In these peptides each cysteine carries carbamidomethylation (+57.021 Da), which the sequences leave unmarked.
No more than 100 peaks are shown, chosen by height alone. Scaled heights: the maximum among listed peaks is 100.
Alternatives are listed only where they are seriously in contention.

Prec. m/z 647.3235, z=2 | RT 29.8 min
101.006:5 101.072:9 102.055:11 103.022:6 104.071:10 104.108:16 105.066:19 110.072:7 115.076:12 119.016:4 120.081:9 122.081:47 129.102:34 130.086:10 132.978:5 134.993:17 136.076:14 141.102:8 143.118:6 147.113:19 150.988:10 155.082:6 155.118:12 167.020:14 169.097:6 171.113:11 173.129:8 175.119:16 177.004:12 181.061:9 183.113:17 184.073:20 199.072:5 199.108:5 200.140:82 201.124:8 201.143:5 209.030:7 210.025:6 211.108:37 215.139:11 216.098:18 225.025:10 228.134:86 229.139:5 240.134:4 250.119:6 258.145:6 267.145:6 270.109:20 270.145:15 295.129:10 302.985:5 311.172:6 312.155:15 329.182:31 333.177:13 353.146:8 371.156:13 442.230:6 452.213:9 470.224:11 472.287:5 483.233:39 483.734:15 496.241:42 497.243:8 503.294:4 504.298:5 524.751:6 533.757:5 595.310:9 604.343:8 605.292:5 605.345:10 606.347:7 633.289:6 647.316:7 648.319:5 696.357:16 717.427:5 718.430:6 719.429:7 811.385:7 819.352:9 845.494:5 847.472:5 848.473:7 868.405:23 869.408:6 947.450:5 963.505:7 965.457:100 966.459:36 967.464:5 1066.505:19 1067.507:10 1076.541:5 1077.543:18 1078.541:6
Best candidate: NLTPGDTVYGEK - 99%
Chemical formula: C56H88N14O21 | Bond coverage: 9 of 11 | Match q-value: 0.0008 | Stretches of unproven order: N1-L2, G10-E11
Peak identities: y1 (147.113), y3 (333.177), y4 (496.241), y5 (595.310), y6 (696.357), y7 (811.385), y8 (868.405), y9 (965.457), y9²⁺ (483.233), y10 (1066.505), y10²⁺ (533.757), b2 (228.134), b3 (329.182), y1-H2O (129.102), y1-NH3 (130.086), y2-H2O (258.145), y9-H2O (947.450), y10-H2O²⁺ (524.751), b2-NH3 (211.108), b3-H2O (311.172), b3-NH3 (312.155), a2 (200.140), prec²⁺ (647.316), internal PG (155.082), internal TP-CO (171.113), internal TV-CO (173.129), internal TV-H2O (183.113), internal TP (199.108), internal TV (201.124), internal LT (215.139), internal PGD (270.109), internal TPGD (371.156), internal PGDTV (470.224), internal PGDTVY (633.289), E immonium (102.055), Y immonium (136.076), a2 iso1 (201.143), b2 iso1 (229.139), y9²⁺ iso1 (483.734), y4 iso1 (497.243), y8 iso1 (869.408), y9 iso1 (966.459), y9 iso2 (967.464), y10 iso1 (1067.507)

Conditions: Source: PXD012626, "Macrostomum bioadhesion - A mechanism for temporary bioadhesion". Sample from Macrostomum lignano. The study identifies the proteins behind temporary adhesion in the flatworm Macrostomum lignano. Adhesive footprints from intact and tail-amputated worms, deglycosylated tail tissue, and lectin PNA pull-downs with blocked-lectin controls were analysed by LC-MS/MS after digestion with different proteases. Experimental condition: strain: DV1. The peptides result from digestion with trypsin. MS/MS on Q Exactive, fragmentation by HCD.